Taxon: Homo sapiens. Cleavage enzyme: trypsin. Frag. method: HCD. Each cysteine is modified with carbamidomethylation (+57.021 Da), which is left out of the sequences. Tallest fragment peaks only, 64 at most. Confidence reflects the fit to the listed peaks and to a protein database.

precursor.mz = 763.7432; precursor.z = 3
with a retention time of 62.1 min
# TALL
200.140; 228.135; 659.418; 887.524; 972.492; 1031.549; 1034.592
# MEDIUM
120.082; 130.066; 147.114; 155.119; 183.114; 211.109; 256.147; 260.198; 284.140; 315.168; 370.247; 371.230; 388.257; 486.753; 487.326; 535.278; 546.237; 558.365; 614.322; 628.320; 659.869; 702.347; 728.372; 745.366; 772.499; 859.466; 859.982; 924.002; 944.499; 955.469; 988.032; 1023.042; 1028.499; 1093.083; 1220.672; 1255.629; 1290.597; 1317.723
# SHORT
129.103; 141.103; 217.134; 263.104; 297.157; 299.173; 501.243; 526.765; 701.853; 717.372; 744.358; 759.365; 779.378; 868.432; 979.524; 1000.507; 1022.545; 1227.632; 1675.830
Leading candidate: NLSQERPFPWFDLTAVQLK (high)
Modifications: none | Formula: C107H161N27O29 | Theoretical neutral mass: 2288.1954 Da | Mass error: +5.4 ppm | Cleavages seen: 15 of 18 | Precursor neutral mass: 2288.208 Da | Stretches of unproven order: N1-L2, E5-R6, P7-F8
Matched peaks: 147.114 (y1); 260.198 (y2); 388.257 (y3); 487.326 (y4); 558.365 (y5); 659.418 (y6); 772.499 (y7); 887.524 (y8); 1034.592 (y9); 1220.672 (y10); 1317.723 (y11); 924.002 (y15 2+); 988.032 (y16 2+); 1031.549 (y17 2+); 228.135 (b2); 315.168 (b3); 728.372 (b6); 972.492 (b8); 486.753 (b8 2+); 535.278 (b9 2+); 1255.629 (b10); 628.320 (b10 2+); 701.853 (b11 2+); 759.365 (b12 2+); 129.103 (y1-H2O); 370.247 (y3-H2O); 371.230 (y3-NH3); 979.524 (y16-NH3 2+); 1022.545 (y17-H2O 2+); 1023.042 (y17-NH3 2+); 211.109 (b2-NH3); 297.157 (b3-H2O); 955.469 (b8-NH3); 526.765 (b9-NH3 2+); 200.140 (a2); 944.499 (a8); 1227.632 (a10); 256.147 (int PW-CO); 263.104 (int FD); 284.140 (int PW); 299.173 (int AVQ); 501.243 (int SQER); 546.237 (int PWFD); 120.082 (imm F)